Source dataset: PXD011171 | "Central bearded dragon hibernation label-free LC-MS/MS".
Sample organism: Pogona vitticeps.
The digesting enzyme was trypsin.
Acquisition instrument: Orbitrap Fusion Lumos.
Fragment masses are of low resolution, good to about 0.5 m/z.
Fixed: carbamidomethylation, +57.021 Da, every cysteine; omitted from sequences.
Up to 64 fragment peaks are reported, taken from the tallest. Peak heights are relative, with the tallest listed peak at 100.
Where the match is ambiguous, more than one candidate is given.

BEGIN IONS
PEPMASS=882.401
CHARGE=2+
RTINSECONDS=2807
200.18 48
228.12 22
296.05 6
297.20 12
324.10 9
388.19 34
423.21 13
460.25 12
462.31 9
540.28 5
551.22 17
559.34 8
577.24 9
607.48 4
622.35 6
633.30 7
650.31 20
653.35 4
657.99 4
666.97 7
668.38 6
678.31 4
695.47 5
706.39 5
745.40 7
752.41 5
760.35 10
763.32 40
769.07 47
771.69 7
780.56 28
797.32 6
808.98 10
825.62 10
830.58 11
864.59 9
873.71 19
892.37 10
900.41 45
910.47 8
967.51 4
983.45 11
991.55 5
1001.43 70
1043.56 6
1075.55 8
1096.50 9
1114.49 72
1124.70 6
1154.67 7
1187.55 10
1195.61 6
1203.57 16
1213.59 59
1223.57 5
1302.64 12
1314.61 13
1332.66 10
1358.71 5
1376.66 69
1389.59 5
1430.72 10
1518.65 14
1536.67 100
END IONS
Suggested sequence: NICYVITHGEDKEGE
Match probability: 0.99
Formula: C74H114N20O28S
Explained intensity: 77%
Backbone bonds with an ion: 14 of 14
Protein: Myosin regulatory light chain 11 (MYL11, A0A6J0V8L8)
Position in protein: 156-170
Measured neutral mass: 1762.787 Da
Order not fixed by the main ion series: none
Fragment annotation:
ion	m/z
a_2	200.18
b_2	228.12
b_3	388.19
y_4	462.31
b_4	551.22
y_5-H2O	559.34
y_5	577.24
y_11++	607.48
a_5	622.35
b_5-NH3	633.30
b_5	650.31
y_6	706.39
y_7	763.32
y_13++	769.07
b_13++	780.56
b_14++	808.98
y_14++	825.62
p-H2O++	873.71
y_8	900.41
b_8-H2O or y_9-H2O	983.45
y_9	1001.43
y_10-H2O	1096.50
y_10	1114.49
b_10	1187.55
y_11-H2O	1195.61
y_11	1213.59
b_11	1302.64
y_12-H2O	1358.71
y_12	1376.66
b_12	1430.72
y_13-H2O	1518.65
y_13	1536.67